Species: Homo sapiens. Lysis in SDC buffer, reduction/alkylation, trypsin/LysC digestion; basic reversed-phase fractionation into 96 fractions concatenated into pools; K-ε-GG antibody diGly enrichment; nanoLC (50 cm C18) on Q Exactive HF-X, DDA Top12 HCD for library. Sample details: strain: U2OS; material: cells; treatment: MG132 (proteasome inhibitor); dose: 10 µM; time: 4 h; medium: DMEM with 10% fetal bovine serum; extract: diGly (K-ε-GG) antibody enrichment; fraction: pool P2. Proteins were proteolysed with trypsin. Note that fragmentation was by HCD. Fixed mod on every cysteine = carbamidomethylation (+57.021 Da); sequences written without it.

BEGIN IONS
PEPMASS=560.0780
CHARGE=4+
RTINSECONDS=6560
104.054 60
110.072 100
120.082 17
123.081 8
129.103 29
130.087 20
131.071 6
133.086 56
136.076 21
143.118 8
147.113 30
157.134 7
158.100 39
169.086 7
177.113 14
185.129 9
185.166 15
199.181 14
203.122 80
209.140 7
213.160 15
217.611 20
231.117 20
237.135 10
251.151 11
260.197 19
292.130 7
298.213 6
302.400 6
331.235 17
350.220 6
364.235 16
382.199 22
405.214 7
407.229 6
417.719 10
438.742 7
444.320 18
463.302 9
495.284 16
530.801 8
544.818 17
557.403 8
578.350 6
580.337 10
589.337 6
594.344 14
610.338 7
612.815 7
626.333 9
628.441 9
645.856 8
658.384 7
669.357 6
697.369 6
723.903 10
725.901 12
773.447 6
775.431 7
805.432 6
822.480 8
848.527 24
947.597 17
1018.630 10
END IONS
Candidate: MVLLHVLFEHAVGYALLALK
How sure: high
Mods: none | Molecular formula: C108H173N25O24S | Share of listed intensity explained: 67% | Bonds covered: 13 of 19 | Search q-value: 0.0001 | Protein match: Nucleolar protein 56 (NOP56, O00567) | Residues: 1-20 | Protein's organism: Homo sapiens | Neutral mass: 2236.283 Da | Residues whose order the peaks leave open: M1-V2, L3-H5, V6-E9
Peaks accounted for: y1 = 147.113; y2 = 260.197; y3 = 331.235; y4 = 444.320; y5 = 557.403; y6 = 628.441; y8 = 848.527; y9 = 947.597; y10 = 1018.630; y11++ = 578.350; y15++ = 822.480; b2 = 231.117; b5 = 594.344; b10++ = 610.338; b10+++ = 407.229; b11++ = 645.856; b13++ = 723.903; b14++ = 805.432; y1-H2O = 129.103; y1-NH3 = 130.087; a2 = 203.122; int. AL-CO = 157.134; int. AL = 185.129; int. VL-CO = 185.166; int. HV-CO = 209.140; int. VL = 213.160; int. HV = 237.135; int. LH = 251.151; int. GYA = 292.130; int. ALL = 298.213; int. LHV = 350.220; int. LLH = 364.235; int. GYAL = 405.214; int. VLLH = 463.302; M immonium = 104.054; H immonium = 110.072; F immonium = 120.082; Y immonium = 136.076